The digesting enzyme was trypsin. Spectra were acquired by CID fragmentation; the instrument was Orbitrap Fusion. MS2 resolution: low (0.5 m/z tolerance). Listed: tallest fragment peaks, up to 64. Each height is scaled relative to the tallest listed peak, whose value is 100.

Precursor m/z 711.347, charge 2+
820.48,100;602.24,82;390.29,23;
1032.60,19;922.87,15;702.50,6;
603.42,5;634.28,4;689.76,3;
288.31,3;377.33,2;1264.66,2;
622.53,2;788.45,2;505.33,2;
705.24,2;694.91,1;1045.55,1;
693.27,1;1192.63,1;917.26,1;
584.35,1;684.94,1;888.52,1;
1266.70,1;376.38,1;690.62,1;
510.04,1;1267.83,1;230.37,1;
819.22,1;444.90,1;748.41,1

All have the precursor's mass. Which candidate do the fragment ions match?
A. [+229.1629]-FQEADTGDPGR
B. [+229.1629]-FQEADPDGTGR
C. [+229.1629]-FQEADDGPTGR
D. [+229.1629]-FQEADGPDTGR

B, which is [+229.1629]-FQEADPDGTGR. Matched b and y ion counts: 9 for A, 11 for B, 9 for C and 9 for D.

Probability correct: 0.99
Ion assignments:
- 820.48: b5
- 602.24: y6
- 390.29: y4
- 1032.60: b7
- 702.50: p-H2O 2+
- 603.42: y6 iso1
- 634.28: b3
- 377.33: b1
- 584.35: y6-H2O